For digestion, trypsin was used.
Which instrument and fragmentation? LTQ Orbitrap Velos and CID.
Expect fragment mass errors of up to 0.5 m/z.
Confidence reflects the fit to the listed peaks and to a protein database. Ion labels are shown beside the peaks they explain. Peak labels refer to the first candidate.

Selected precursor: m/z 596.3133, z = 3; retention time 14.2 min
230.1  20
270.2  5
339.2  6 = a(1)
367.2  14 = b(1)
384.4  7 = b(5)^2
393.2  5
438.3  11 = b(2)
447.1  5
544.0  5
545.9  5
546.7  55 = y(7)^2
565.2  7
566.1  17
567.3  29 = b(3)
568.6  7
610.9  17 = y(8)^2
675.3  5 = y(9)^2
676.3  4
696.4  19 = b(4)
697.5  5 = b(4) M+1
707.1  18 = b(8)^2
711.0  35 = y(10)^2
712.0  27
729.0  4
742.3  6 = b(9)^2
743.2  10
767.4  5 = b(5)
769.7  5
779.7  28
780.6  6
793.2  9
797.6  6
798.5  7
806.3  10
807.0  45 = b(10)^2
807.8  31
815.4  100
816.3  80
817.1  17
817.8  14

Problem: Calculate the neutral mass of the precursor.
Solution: Neutral mass = 3 × (m/z − 1.00728) = 1785.918 Da.

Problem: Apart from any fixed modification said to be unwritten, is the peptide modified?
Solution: Affirmative: a TMT 6/10/11-plex tag on the N-terminus, carbamidomethylation on C7 and a TMT 6/10/11-plex tag on K8.

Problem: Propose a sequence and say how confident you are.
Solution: (tmt)-HAEEAQC(cam)K(tmt)AER
P(correct): 99%

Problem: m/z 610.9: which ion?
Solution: m/z 610.9 is identified as y(8)^2, representing the last 8 residues (EAQCKAER), charge 2+.

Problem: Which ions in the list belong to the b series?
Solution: b1, b2, b3, b4, b5, b8, b9 and b10.

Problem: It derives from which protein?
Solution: Calmodulin (PCAL00307_LOCUS14766, A0A7S3ZZN5), residues 50 to 60.

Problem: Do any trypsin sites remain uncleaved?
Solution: 1 in total, after K8.